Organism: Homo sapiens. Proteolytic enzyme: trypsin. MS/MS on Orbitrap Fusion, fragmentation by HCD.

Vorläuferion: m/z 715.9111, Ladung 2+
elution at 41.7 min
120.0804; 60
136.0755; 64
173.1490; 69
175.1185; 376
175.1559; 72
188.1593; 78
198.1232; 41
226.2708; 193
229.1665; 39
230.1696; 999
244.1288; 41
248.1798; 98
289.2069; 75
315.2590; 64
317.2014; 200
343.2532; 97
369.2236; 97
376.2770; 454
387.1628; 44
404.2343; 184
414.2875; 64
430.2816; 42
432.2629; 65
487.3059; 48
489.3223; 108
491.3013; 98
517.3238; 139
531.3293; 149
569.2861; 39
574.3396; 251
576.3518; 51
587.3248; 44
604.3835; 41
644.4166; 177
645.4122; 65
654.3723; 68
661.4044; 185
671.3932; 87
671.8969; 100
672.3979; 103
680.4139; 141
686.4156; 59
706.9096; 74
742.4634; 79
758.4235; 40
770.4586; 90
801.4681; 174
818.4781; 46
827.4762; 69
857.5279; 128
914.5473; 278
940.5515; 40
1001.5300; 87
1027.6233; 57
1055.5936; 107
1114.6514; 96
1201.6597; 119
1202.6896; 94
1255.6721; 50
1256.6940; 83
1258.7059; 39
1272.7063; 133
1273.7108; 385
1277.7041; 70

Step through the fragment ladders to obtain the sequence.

Precursor (2+) at m/z 715.9111: neutral mass 1429.808 Da.

Reading from the C-terminal end, the y series starts at water plus a proton (19.018):
y1 175.1185: +156.1007 = R
y 758.4235: +583.3050 = an unassigned stretch
y 1001.5300: +243.1065 = a gap that fits G + W (order open)
From the final y ion to the full peptide (MH+): 429.28 = a gap that fits L/I + S, or T + V, after taking off the terminal +229.16 (order open)

b series, reading in from the N-terminus, initial value a proton (1.007):
b1 317.2014: +316.1941 = S with the terminal +229.16
b2 430.2816: +113.0802 = L/I
b3 487.3059: +57.0243 = G
b4 574.3396: +87.0337 = S
b6 801.4681: +227.1285 = a gap that fits A + R, or L/I + N, or Q + V (order open)
b7 914.5473: +113.0792 = L/I
b8 1027.6233: +113.0760 = L/I
b10 1256.6940: +229.0707 = a gap that fits D + N (order open)
Last b ion to MH+ minus water: 156.11 = R

Between the cleavages of b 574.3396 and y 758.4235, by the precursor mass: 99.06 = V
Between the cleavages of b 801.4681 and y 758.4235, by the precursor mass: 128.07 = Q

From these steps alone: (tmt)-SLGSVQLL(229.0707 Da)R. Read L as L or I.

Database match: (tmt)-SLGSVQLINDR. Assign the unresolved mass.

229.0707 = ND (calculated 229.070)
The whole peptide comes to 1429.809 Da, against 1429.808 measured.

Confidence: near certain, 99%
Ions assigned: [(230.17, "tag ion"), (175.12, "y1"), (914.55, "b7"), (574.34, "b4"), (317.20, "b1"), (801.47, "b6"), (1001.53, "y9"), (1256.69, "b10"), (289.21, "a1"), (706.91, "precursor-H2O(2+)"), (1027.62, "b8"), (487.31, "b3"), (387.16, "y3-NH3"), (430.28, "b2"), (244.13, "GSV internal"), (758.42, "y6")]